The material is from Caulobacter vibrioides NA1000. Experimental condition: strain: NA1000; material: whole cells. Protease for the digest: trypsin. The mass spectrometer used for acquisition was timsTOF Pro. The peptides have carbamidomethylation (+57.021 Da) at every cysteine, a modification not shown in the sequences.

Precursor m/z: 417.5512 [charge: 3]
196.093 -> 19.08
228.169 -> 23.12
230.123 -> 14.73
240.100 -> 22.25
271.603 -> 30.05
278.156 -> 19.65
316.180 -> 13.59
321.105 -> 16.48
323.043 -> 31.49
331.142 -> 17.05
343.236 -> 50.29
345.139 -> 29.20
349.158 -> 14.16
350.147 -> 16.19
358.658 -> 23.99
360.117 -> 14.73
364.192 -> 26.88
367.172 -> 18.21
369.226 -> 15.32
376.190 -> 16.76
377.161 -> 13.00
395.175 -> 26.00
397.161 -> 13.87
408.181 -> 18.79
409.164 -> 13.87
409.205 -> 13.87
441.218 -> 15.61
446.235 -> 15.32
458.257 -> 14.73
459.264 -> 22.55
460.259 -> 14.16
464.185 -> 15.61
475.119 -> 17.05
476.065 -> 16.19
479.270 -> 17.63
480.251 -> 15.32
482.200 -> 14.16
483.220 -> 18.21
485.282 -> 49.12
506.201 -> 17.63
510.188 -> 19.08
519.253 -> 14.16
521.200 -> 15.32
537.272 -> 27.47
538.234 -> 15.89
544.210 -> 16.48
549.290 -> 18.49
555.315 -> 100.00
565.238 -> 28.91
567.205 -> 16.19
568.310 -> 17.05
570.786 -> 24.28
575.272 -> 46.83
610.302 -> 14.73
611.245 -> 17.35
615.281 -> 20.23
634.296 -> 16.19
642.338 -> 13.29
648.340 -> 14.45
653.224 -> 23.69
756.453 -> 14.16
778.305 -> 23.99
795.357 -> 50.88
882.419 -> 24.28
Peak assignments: {"343.236": "y3", "458.257": "y4", "555.315": "y5", "278.156": "y5(2+)", "642.338": "y6", "480.251": "b4", "228.169": "y2-H2O", "882.419": "y8-NH3", "441.218": "y8-H2O(2+)"}
ID: LTHQESPDPVK
Chance of being right: 0.99
Precursor mass error: +1.2 ppm | Matched intensity: 20% | From protein: Alpha2 macroglobulin domain-containing extracellular protein (CCNA_03686, A0A0H3CDR9) | Precursor neutral mass: 1249.632 Da | Order not fixed by the main ion series: L1-Q4, P9-K11